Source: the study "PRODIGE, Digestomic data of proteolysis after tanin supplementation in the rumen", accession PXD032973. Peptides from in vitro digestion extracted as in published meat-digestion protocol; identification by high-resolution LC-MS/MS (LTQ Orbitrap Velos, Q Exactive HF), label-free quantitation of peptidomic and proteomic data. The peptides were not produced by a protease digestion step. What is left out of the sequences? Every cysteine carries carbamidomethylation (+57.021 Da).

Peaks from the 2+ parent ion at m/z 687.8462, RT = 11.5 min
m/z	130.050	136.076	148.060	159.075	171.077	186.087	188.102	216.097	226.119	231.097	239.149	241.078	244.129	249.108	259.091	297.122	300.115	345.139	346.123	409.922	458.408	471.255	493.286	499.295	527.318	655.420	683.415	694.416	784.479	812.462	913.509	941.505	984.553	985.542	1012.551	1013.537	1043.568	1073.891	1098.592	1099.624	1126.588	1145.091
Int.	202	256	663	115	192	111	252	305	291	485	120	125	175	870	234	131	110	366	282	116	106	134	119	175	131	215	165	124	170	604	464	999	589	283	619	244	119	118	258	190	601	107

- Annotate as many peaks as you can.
  148.060  y1 +E
249.108  y2 +T
244.129  b2 +DK
499.295  b4 +VR
683.415  b6 +AL
812.462  b7 +E
941.505  b8 +E
471.255  b8++
1012.551  b9 +A
1126.588  b10 +N
130.050  y1-H2O
231.097  y2-H2O
345.139  y3-H2O
346.123  y3-NH3
226.119  b2-H2O
913.509  a8
984.553  a9
1098.592  a10
186.087  int. AN
188.102  int. NT-CO
216.097  int. NT
259.091  int. EE

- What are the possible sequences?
  DKVRALEEANTE 0.99

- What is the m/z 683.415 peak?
  The peak at m/z 683.415 belongs to b6, i.e. the first 6 residues (DKVRAL), charge 1+.

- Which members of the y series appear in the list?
  y1 and y2.

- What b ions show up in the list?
  b2, b4, b6, b7, b8, b9 and b10.